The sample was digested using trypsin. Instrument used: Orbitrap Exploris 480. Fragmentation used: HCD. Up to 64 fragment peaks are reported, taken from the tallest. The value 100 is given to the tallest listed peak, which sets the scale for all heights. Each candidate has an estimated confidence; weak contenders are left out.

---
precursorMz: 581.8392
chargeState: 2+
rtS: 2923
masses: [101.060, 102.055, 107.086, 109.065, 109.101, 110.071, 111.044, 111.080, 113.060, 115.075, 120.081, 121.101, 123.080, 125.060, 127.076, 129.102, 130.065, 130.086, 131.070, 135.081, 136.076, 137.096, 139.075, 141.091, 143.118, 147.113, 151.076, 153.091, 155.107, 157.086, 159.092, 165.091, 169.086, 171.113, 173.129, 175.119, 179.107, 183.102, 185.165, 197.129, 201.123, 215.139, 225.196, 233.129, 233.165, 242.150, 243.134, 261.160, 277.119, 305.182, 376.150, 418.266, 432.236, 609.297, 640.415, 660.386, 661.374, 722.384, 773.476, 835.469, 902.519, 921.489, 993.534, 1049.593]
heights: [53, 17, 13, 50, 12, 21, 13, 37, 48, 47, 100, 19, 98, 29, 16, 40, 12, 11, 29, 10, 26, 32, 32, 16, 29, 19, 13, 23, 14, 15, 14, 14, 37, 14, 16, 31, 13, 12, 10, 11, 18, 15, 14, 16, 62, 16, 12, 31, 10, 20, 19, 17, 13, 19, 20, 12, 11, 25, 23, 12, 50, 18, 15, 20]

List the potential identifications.
IFELEILTGK (0.99)

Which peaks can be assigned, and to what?
102.055: imm E
120.081: imm F
129.102: y1-H2O
130.086: y1-NH3
147.113: y1
233.165: a2
261.160: b2
305.182: y3
418.266: y4
660.386: y6
773.476: y7
902.519: y8
1049.593: y9

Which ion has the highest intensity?
The signal at m/z 120.081 is annotated imm F: the immonium ion of phenylalanine.

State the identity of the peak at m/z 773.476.
The identity of the m/z 773.476 peak is y7: the last 7 residues (LEILTGK), charge 1+.

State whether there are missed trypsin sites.
No site was missed.

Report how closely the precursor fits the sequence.
The calculated value is m/z 581.8395, and the resulting error is -0.6 ppm.